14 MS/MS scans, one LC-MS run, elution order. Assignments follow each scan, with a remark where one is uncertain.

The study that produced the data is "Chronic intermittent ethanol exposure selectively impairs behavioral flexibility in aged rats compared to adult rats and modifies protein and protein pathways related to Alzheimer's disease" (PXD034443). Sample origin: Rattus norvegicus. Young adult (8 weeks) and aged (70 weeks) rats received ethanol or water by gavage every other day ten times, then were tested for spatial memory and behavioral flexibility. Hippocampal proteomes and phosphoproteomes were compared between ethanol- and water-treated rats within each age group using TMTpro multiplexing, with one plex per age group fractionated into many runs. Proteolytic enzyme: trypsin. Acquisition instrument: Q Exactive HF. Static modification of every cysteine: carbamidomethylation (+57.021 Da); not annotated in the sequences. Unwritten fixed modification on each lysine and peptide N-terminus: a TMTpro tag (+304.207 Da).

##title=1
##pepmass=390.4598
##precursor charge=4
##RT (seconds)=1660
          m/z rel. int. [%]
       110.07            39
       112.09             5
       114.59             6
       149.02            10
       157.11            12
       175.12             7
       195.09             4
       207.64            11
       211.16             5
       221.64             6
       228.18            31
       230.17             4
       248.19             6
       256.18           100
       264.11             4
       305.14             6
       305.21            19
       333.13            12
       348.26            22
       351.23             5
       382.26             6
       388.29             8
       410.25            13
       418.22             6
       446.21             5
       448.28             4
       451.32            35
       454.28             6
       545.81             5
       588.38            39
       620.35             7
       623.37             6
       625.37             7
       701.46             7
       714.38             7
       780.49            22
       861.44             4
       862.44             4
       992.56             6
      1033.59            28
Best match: HSLLQTLYS(+79.97)I (25%) or HS(+79.97)LLQTLYSI (15%) or HSLLQTLY(+79.97)SI (10%) or HSLLQT(+79.97)LYSI (10%)
Too few site-determining ions to place the modification firmly.
Observed mass: 1557.810 Da
Fragment matches under the best match: b1^2+ 221.64, b9^2+ 714.38, immonium H 110.07, intact tag 305.21

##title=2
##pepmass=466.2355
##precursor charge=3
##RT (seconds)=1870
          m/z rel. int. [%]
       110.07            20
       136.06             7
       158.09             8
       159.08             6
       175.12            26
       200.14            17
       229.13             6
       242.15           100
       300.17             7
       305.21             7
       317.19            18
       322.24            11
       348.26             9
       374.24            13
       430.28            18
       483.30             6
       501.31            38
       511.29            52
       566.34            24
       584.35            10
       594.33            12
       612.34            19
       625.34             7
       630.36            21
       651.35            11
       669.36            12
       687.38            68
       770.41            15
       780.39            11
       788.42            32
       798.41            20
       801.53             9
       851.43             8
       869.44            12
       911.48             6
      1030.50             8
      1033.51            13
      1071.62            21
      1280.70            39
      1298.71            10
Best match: S(+79.97)HTGEAIAAR (99%)
Monoisotopic mass: 1395.6832 Da
Protein's organism: Rattus norvegicus
Observed mass: 1395.685 Da
Fragment matches: y1 175.12, y3 317.19, y4 430.28, y5 501.31, y6 630.36, y7 687.38, y8 788.42, y1-17 158.09, y2-17 229.13, y3-17 300.17, y8-18 770.41, b2-98 511.29, b3-98 612.34, b4-98 669.36, b5-98 798.41, b6-98 869.44, internal TG 159.08, immonium H 110.07, intact tag 305.21

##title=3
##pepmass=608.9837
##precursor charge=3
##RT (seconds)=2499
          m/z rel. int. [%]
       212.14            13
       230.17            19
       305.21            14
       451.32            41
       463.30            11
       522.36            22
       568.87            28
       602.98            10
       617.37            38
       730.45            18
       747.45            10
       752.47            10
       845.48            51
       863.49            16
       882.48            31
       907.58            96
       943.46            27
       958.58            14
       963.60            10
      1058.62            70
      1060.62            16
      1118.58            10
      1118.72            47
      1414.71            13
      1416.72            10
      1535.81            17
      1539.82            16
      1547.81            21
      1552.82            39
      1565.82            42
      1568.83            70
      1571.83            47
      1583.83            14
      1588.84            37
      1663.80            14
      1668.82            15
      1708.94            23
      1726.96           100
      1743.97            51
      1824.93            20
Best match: RSS(+79.97)LDGSESAK (50%) or RS(+79.97)SLDGSESAK (40%) or RSSLDGSES(+79.97)AK (5%)
Too few site-determining ions to place the modification firmly.
Protein's organism: Rattus norvegicus
Observed mass: 1823.929 Da
Fragment matches under the best match: y1 451.32, y2 522.36, y6 882.48, b5 943.46, b3-98 617.37, b4-98 730.45, b5-98 845.48, b8-98 1118.58, prec-18^3+ 602.98, prec 1824.93, intact tag 305.21

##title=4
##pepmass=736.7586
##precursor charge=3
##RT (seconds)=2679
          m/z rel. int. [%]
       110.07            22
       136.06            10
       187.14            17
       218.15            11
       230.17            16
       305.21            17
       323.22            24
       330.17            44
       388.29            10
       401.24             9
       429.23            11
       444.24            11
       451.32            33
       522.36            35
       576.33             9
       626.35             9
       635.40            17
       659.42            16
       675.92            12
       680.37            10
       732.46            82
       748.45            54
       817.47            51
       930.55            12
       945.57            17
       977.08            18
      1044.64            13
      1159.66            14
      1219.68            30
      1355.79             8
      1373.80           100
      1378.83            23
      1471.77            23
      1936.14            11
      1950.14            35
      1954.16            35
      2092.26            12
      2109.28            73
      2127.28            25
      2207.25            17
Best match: RKSTES(+79.97)VPPSK (45%) or RKS(+79.97)TESVPPSK (30%) or RKST(+79.97)ESVPPSK (15%)
Too few site-determining ions to place the modification firmly.
Protein's organism: Rattus norvegicus
Observed mass: 2207.254 Da
Fragment matches under the best match: y1 451.32, y3 635.40, y4 732.46, b6-18^2+ 680.37, b7-98 1378.83, intact tag 305.21

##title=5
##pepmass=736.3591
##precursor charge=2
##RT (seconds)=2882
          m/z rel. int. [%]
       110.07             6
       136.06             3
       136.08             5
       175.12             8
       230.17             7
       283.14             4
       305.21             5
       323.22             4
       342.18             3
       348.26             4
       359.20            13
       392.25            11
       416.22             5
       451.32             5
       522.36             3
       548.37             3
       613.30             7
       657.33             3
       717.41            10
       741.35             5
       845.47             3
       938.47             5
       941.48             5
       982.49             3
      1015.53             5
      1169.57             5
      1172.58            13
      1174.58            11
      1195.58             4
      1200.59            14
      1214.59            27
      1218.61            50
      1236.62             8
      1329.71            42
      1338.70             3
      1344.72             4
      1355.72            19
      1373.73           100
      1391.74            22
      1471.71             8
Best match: SPIDQTS(+79.97)PSR (80%) or SPIDQT(+79.97)SPSR (5%)
Too few site-determining ions to place the modification firmly.
Observed mass: 1470.704 Da
Fragment matches under the best match: y1 175.12, y3 359.20, b1 392.25, b4 717.41, b5 845.47, y3-17 342.18, y6-98 657.33, y9-98 982.49, b7-98 1015.53, prec 1471.71, intact tag 305.21

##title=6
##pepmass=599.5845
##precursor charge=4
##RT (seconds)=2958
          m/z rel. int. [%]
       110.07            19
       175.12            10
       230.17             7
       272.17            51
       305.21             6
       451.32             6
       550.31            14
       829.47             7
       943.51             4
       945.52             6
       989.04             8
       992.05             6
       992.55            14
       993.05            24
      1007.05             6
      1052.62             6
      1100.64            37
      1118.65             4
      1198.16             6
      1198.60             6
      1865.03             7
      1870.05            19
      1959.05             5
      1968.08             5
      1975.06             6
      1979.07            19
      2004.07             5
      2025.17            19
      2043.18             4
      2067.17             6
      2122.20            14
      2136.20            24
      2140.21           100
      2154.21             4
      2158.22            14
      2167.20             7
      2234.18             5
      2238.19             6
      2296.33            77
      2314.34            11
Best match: GKEELSASGKGS(+79.97)PR (50%) or GKEELSAS(+79.97)GKGSPR (5%) or GKEELS(+79.97)ASGKGSPR (5%)
Too few site-determining ions to place the modification firmly.
Observed mass: 2394.309 Da
Fragment matches under the best match: y1 175.12, y2 272.17, b4 1052.62, prec^2+ 1198.16, intact tag 305.21

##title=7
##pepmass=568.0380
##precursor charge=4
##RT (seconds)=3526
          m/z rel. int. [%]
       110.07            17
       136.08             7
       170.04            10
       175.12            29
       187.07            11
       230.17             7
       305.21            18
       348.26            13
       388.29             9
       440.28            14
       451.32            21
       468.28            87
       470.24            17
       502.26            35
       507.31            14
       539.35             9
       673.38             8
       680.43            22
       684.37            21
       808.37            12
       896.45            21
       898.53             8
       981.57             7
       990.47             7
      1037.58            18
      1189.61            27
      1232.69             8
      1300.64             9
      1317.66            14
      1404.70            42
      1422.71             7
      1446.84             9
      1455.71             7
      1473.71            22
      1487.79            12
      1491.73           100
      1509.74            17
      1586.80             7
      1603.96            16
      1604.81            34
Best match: YVLSSQHRPDIS(+79.97)PTER (99%)
Monoisotopic mass: 2268.1225 Da
Observed mass: 2268.123 Da
Fragment matches: y1 175.12, y4 502.26, b1 468.28, b3 680.43, b10 1487.79, y6-98 684.37, y8-98 896.45, y10-98 1189.61, y11-98 1317.66, y12-98 1404.70, y13-98 1491.73, y14-98 1604.81, a1 440.28, a2 539.35, immonium H 110.07, immonium Y 136.08, intact tag 305.21

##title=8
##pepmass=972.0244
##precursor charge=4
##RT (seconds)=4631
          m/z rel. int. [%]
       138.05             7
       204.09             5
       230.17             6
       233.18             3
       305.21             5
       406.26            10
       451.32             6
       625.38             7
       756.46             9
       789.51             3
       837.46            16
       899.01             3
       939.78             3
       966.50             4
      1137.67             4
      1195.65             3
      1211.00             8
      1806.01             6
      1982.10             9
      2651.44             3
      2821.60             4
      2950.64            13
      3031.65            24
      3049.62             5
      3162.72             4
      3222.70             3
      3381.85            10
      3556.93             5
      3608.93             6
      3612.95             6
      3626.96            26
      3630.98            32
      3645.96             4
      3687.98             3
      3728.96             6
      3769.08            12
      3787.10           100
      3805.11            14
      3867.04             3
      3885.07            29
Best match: TPALS(+79.97)PQRPLTTQQPQSGTLKEPDSSK (85%)
Monoisotopic mass: 3884.0866 Da
Protein's organism: Rattus norvegicus
Observed mass: 3884.068 Da
Fragment matches: y1 451.32, y3 625.38, y5 837.46, y6 966.50, y8^2+ 756.46, y13 1982.10, y22 3031.65, b1 406.26, y26-98 3381.85, b8-98 1137.67, b14-98 1806.01, b21-98 2821.60, b22-98 2950.64, b24-98 3162.72, prec 3885.07, intact tag 305.21

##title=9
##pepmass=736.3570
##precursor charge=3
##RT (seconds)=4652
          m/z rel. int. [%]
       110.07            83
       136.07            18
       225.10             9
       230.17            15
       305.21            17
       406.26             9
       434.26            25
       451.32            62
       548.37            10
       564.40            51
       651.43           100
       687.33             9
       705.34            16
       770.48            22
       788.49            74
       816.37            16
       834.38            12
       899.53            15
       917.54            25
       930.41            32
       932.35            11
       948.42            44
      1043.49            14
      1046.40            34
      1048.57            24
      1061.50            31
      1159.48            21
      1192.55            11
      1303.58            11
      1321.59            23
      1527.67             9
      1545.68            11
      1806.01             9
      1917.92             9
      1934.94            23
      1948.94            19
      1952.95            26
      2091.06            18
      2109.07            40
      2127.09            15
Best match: ESS(+79.97)DENLMEHSLK (50%) or ES(+79.97)SDENLMEHSLK (45%)
Too few site-determining ions to place the modification firmly.
Protein's organism: Rattus norvegicus
Observed mass: 2206.049 Da
Fragment matches under the best match: y1 451.32, y2 564.40, y3 651.43, y4 788.49, y5 917.54, y6 1048.57, b1 434.26, b5 932.35, b6 1046.40, b7 1159.48, y4-18 770.48, y5-18 899.53, b4-98 705.34, b5-98 834.38, b6-98 948.42, b7-98 1061.50, b8-98 1192.55, b9-98 1321.59, b11-98 1545.68, a1 406.26, internal HS 225.10, immonium H 110.07, intact tag 305.21

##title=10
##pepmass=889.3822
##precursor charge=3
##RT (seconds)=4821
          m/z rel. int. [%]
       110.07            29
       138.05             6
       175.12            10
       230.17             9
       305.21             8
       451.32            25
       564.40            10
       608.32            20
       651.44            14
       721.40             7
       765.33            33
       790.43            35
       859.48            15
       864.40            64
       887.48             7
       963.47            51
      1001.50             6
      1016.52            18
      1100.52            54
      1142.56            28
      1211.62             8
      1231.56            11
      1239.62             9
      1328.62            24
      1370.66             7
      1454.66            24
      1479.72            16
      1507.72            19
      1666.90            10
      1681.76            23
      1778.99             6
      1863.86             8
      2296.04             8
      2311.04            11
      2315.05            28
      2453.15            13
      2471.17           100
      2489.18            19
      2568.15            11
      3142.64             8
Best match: TSDLS(+79.97)PEGS(+79.97)PMHVVCSQQSR (99%)
Monoisotopic mass: 2665.1239 Da
Protein's organism: Rattus norvegicus
Observed mass: 2665.125 Da
Fragment matches: y1 175.12, y6 765.33, y7 864.40, y8 963.47, y9 1100.52, y10 1231.56, y11 1328.62, b3 608.32, b4 721.40, y13-98 1454.66, b5-98 790.43, b6-98 887.48, b7-98 1016.52, immonium H 110.07, intact tag 305.21

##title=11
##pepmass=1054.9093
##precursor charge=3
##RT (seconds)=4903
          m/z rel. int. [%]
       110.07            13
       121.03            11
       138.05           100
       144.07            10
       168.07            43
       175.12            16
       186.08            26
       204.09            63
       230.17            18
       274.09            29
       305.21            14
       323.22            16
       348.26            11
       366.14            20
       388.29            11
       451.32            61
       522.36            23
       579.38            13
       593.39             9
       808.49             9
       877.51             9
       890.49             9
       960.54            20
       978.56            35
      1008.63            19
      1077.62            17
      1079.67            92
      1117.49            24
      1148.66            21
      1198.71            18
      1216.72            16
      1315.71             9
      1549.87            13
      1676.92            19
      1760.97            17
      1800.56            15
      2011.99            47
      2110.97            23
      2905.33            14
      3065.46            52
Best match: KAEAAPGPMSQTAPIASS(+79.97)SLQK (20%) or KAEAAPGPMSQTAPIASSS(+79.97)LQK (20%) or KAEAAPGPMSQTAPIAS(+79.97)SSLQK (20%)
Too few site-determining ions to place the modification firmly.
Observed mass: 3161.706 Da
Fragment matches under the best match: y1 451.32, y2 579.38, b4 1008.63, b5 1079.67, b11 1676.92, b7-17 1216.72, intact tag 305.21

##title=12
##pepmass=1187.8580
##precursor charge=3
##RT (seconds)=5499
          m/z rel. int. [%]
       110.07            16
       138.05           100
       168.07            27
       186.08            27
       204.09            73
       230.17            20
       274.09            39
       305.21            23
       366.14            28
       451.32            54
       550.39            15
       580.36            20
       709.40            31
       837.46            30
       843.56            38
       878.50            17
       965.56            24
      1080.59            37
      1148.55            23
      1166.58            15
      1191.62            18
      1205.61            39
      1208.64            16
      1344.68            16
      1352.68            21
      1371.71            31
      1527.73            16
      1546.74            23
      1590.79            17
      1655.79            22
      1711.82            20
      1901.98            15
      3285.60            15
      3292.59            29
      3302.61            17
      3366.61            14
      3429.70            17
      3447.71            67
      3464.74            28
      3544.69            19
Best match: M(+15.99)GQAGS(+79.97)TISNS(+79.97)HAQPFDFPDDNQNAK (20%) or M(+15.99)GQAGS(+79.97)TIS(+79.97)NSHAQPFDFPDDNQNAK (15%) or M(+15.99)GQAGS(+79.97)T(+79.97)ISNSHAQPFDFPDDNQNAK (10%) or M(+15.99)GQAGST(+79.97)ISNS(+79.97)HAQPFDFPDDNQNAK (5%)
Too few site-determining ions to place the modification firmly.
Observed mass: 3560.552 Da
Fragment matches under the best match: y1 451.32, y5 878.50, y8 1205.61, y9 1352.68, y12 1711.82, immonium H 110.07, intact tag 305.21

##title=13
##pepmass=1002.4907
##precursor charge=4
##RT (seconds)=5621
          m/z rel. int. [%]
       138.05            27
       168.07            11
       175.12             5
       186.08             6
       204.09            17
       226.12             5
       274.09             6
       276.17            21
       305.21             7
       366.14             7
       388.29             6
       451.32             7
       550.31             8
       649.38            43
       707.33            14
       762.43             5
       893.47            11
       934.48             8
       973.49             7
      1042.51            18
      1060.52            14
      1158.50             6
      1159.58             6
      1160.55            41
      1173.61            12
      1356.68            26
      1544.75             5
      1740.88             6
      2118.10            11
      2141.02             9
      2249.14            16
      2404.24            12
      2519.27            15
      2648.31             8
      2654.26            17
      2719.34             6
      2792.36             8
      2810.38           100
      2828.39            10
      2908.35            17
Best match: SSAVSS(+79.97)EGSLAENGVMAEEKPVPQLNGSTADTR (50%) or SSAVS(+79.97)SEGSLAENGVMAEEKPVPQLNGSTADTR (35%)
Too few site-determining ions to place the modification firmly.
Observed mass: 4005.934 Da
Fragment matches under the best match: y1 175.12, y2 276.17, y7 707.33, y20 2404.24, b3 550.31, b4 649.38, b9-18 1158.50, internal AEEK 762.43, intact tag 305.21

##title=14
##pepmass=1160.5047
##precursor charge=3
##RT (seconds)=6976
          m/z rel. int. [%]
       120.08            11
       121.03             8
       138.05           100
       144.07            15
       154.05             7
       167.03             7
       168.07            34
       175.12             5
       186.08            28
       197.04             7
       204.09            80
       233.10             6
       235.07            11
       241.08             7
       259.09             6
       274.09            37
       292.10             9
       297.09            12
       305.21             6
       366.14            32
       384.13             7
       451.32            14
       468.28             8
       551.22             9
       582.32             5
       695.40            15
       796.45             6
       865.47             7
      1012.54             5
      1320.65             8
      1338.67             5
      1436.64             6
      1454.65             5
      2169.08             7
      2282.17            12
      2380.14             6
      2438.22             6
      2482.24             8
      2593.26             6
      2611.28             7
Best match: YGGITS(+79.97)FENTAIEVDREIAEEEEESMM(+15.99) (80%) or YGGITS(+79.97)FENTAIEVDREIAEEEEESM(+15.99)M (20%)
Too few site-determining ions to place the modification firmly.
Protein's organism: Rattus norvegicus
Observed mass: 3478.492 Da
Fragment matches under the best match: y2 297.09, y3 384.13, b1 468.28, b3 582.32, b4 695.40, b5 796.45, b10 1454.65, b18 2380.14, y2-64 233.10, b6-98 865.47, b7-98 1012.54, b10-18 1436.64, b17-98 2169.08, b18-98 2282.17, b20-98 2482.24, b21-98 2611.28, immonium F 120.08, intact tag 305.21